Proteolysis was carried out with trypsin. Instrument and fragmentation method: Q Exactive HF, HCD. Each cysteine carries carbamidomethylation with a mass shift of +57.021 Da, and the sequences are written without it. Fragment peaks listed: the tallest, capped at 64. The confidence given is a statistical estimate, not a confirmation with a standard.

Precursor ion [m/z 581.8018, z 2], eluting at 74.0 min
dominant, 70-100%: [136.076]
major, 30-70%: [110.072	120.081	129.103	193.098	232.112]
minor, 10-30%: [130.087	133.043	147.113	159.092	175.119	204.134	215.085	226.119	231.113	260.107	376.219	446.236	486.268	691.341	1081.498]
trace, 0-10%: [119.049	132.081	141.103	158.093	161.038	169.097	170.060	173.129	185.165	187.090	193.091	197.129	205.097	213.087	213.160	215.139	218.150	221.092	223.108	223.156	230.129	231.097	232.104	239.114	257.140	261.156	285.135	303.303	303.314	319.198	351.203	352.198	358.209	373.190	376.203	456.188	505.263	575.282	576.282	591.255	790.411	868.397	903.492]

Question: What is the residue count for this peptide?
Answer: Peptide length = 10 residues.

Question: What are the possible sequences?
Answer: CVLVWEGTAK (99%)

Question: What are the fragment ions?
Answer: y1 147.11; y2 218.15; y3 319.20; y4 376.22; y5 505.26; y6 691.34; y7 790.41; y8 903.49; b2 260.11; b3 373.19; y1-H2O 129.10; y1-NH3 130.09; y4-H2O 358.21; a1 133.04; a2 232.11; immonium W 159.09

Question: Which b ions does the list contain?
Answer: b2 and b3.

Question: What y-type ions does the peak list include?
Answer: y1, y2, y3, y4, y5, y6, y7 and y8.

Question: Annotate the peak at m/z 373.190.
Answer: m/z 373.190, ion b3, the first 3 residues (CVL), charge 1+.

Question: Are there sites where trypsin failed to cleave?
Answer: No, none.